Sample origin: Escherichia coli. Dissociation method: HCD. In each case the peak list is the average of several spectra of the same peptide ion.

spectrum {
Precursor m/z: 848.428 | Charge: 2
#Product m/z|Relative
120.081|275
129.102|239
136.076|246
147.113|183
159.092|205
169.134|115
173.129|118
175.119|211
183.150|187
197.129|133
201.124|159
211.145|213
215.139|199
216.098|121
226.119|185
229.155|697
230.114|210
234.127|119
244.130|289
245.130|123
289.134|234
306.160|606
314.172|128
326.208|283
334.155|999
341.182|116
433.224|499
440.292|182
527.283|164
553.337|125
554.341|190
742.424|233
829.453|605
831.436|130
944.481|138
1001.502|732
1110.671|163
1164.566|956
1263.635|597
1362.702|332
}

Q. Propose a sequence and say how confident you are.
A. WFVVYGDSPQQTLR, 99%

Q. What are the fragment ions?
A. F immonium = 120.081; Y immonium = 136.076; W immonium = 159.092; y1 = 175.119; internal TL-H2O = 197.129; internal TL = 215.139; internal PQ = 226.119; internal QT = 230.114; a2 = 306.160; b2 = 334.155; b3 = 433.224; y6 = 742.424; y7 = 829.453; y8 = 944.481; y9 = 1001.502; y10 = 1164.566; y11 = 1263.635; y12 = 1362.702

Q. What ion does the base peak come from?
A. m/z 334.155 = b2; the first 2 residues (WF), charge 1+.

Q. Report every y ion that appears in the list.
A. y1, y6, y7, y8, y9, y10, y11 and y12.